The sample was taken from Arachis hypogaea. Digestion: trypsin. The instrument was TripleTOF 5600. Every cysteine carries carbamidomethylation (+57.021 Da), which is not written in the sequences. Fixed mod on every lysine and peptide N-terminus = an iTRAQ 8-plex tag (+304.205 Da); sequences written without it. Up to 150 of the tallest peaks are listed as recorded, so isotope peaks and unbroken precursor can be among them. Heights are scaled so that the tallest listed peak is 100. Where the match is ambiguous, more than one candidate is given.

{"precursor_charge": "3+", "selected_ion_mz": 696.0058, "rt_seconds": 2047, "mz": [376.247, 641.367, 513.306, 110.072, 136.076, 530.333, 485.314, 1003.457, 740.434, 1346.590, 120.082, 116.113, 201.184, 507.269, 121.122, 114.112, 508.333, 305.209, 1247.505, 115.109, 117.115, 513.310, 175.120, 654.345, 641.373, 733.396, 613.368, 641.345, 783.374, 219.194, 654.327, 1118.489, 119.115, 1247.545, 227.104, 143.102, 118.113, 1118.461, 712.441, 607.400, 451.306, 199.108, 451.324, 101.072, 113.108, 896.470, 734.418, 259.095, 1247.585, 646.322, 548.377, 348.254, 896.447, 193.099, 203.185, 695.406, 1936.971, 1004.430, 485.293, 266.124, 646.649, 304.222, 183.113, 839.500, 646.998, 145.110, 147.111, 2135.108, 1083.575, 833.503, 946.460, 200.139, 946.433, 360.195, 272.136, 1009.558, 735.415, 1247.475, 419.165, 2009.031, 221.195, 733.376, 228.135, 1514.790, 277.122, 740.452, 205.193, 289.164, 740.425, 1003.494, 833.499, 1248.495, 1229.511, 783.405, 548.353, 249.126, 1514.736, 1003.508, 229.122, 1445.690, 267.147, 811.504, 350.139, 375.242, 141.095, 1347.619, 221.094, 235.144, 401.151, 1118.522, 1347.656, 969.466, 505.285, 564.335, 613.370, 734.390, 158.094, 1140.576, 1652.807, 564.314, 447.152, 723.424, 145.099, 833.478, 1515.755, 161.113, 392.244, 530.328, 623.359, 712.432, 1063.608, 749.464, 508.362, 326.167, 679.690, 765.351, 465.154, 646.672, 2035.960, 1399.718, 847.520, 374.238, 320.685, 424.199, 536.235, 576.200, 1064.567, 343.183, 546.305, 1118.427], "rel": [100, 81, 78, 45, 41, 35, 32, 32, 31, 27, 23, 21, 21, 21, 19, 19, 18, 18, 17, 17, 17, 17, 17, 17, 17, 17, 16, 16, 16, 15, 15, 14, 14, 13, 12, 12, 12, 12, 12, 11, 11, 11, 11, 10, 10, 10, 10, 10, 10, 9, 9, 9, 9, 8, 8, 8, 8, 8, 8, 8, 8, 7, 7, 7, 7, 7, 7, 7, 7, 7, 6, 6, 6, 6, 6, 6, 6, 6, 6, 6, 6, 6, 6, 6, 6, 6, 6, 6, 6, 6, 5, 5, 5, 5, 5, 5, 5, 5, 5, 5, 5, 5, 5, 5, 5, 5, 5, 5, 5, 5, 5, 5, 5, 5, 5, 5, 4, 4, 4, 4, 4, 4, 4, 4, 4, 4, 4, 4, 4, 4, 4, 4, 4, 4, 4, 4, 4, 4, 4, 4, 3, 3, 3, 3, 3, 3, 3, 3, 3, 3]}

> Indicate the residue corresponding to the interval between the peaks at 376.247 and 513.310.
The distance between the peaks is 137.063, which fits the residue mass of histidine (H), 137.059.

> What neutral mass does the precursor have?
Taking the proton mass 1.00728 off the m/z and then multiplying by 3 gives 2084.996 Da.

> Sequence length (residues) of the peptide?
Residues: 15.

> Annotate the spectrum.
mz,ion
110.072,Imm-H
113.108,tag reporter
114.112,tag reporter
115.109,tag reporter
116.113,tag reporter
117.115,tag reporter
118.113,tag reporter
119.115,tag reporter
121.122,tag reporter
136.076,Imm-Y
158.094,y1-NH3
175.120,y1
193.099,int. GY-CO
200.139,int. QV-CO
221.094,int. GY
228.135,int. QV
266.124,int. HQ
272.136,y2-NH3
289.164,y2
305.209,tag ion
348.254,a1
360.195,y3
376.247,b1
485.314,a2
507.269,y4
513.310,b2
613.368,a3
623.359,b3-H2O
641.367,b3
654.327,y5
712.441,a4
740.434,b4
783.374,y6
811.504,a5
839.500,b5
946.433,y7
1003.457,y8
1083.575,b7
1118.489,y9
1140.576,b8
1229.511,y10-H2O
1247.545,y10
1346.590,y11
1445.690,y12

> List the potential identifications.
AHQVVEDGYEFFANR (0.99)
Further peaks fit a co-eluting peptide: SATIGITDHAQDHLGDVVYVELPEVGK (5+), giving y5 833.503, b6 847.520, b16 1936.971, b18 2135.108